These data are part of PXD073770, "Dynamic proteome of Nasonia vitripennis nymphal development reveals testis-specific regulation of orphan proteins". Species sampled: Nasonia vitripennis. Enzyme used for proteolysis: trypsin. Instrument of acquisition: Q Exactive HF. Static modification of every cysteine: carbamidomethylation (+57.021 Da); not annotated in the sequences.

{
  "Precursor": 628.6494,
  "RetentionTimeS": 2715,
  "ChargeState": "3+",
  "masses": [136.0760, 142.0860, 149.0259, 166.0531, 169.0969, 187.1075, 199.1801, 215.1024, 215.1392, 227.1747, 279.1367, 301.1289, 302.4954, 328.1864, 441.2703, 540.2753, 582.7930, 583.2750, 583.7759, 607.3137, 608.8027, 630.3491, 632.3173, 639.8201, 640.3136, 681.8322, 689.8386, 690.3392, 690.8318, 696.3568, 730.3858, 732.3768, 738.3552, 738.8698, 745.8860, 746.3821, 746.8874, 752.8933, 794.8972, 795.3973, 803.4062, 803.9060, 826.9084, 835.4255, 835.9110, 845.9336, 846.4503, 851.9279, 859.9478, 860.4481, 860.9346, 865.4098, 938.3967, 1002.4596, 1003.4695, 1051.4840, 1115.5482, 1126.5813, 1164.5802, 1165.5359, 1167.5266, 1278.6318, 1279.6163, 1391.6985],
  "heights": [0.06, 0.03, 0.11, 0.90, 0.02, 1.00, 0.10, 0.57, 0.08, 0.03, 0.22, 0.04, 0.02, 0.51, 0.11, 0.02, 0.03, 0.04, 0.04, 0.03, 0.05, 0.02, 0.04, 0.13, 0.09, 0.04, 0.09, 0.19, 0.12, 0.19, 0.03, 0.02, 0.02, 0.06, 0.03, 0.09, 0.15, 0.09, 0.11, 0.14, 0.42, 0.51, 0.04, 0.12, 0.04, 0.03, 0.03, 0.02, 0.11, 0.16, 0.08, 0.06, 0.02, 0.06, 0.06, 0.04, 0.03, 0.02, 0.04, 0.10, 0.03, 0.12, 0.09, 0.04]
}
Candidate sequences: not identified
Measured neutral mass: 1882.926 Da